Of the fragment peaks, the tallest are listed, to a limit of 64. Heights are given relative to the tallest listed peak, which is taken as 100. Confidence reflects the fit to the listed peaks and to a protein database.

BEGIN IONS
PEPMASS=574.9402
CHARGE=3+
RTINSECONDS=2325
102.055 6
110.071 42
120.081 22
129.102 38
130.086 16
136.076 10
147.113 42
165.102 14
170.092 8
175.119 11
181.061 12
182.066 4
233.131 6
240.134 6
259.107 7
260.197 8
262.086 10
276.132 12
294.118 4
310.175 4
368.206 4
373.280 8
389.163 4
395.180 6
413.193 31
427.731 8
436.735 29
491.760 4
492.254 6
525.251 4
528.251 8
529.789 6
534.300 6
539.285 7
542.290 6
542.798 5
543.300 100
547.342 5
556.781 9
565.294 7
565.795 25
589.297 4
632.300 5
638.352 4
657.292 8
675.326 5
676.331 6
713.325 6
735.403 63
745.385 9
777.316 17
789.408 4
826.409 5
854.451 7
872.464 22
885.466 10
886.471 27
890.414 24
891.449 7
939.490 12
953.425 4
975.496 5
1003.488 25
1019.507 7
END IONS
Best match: ADHALTTENLESEHR
Probability: 0.70
Fragment matches: immonium E 102.055; immonium H 110.071; y1 175.119; b10-NH3++ 525.251; y4 528.251; y5 657.292; b9 953.425
Probably mixed in: FQHPVAGTYK (2+, m/z 574.30): y1 147.113; b2 276.132; y2 310.175; b3 413.193; y5 539.285; y6 638.352; y7 735.403; y8 872.464

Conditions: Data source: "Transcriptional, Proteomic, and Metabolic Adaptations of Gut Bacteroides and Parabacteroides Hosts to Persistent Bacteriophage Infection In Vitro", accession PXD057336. Protein digestion was performed with trypsin. Spectra were recorded on Orbitrap Exploris 480 using HCD fragmentation.